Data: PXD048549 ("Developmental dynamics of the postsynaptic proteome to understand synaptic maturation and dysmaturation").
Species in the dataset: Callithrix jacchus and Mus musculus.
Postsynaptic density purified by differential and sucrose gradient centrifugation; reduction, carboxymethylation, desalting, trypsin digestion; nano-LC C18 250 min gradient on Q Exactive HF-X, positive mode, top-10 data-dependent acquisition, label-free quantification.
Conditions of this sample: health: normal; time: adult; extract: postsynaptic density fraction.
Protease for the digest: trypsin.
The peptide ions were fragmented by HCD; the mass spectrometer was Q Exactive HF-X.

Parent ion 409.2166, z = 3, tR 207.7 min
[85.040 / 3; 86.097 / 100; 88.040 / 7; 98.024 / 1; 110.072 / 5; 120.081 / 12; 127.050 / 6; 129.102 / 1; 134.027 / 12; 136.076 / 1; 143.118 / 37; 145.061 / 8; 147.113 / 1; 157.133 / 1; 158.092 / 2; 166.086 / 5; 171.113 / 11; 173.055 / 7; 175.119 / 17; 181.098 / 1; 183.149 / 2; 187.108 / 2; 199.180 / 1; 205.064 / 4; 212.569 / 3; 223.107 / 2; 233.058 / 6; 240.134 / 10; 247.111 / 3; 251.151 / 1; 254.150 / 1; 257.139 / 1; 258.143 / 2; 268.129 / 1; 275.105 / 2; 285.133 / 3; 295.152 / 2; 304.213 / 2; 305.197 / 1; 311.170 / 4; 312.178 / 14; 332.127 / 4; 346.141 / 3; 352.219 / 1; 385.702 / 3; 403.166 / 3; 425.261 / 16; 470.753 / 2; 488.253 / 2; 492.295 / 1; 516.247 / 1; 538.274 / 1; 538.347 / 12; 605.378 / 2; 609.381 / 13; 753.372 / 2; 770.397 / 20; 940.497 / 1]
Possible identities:
  DGLGLC(cm)ALIHR (firm)
Formula: C52H88N16O16S
Error: -0.4 ppm
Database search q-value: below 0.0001
Precursor neutral mass: 1224.628 Da
Order taken from the database: D1-G2, G4-L5
Fragment annotation: 86.097 Imm-L/I, 88.040 a1+, 110.072 Imm-H, 143.118 int. GL-CO, 145.061 a2+, 158.092 y1-NH3+, 171.113 int. GL, 173.055 b2+, 175.119 y1+, 205.064 int. C(cm)A-CO, 233.058 int. C(cm)A, 247.111 int. LC(cm)-CO, 251.151 int. IH, 258.143 a3+, 268.129 b3-H2O+, 275.105 int. LC(cm), 295.152 y2-NH3+, 305.197 y5++, 312.178 y2+, 332.127 int. GLC(cm), 346.141 int. LC(cm)A, 385.702 y6++, 403.166 int. GLC(cm)A, 425.261 y3+, 470.753 y8++, 538.347 y4+, 609.381 y5+, 753.372 y6-NH3+, 770.397 y6+, 940.497 y8+